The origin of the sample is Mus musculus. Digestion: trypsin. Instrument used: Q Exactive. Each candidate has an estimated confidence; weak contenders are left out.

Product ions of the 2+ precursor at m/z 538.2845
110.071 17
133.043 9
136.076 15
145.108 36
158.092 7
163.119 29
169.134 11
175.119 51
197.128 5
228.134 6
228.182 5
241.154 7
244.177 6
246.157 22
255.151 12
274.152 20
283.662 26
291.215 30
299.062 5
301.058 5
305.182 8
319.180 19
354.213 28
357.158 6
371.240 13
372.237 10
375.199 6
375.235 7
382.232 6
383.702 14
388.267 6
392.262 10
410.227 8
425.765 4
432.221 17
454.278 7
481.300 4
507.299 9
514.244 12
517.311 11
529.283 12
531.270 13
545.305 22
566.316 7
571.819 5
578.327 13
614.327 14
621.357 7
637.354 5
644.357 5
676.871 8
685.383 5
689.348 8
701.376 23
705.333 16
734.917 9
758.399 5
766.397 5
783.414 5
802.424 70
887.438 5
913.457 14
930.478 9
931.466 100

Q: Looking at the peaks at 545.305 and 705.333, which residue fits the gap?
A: Measured gap 160.028 versus residue mass 160.031: a match to cysteine (C) with carbamidomethylation.

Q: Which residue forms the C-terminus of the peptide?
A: Arginine [R].

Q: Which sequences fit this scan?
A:
- [+144.1021]-ETGIC[+57.0215]PVR, 90%

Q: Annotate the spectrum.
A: 175.12 y1 +R | 371.24 y3 +PV | 531.27 y4 +C[+57.0215] | 644.36 y5 +I | 701.38 y6 +G | 802.42 y7 +T | 274.15 b1 +[+144.1021]-E | 375.20 b2 +T | 432.22 b3 +G | 545.31 b4 +I | 705.33 b5 +C[+57.0215] | 158.09 y1-NH3 | 354.21 y3-NH3 | 514.24 y4-NH3 | 246.16 a1 | 517.31 a4 | 529.28 precursor-H2O²⁺ | 357.16 int C[+57.0215]PV | 133.04 immonium C(cam) | 145.11 tag ion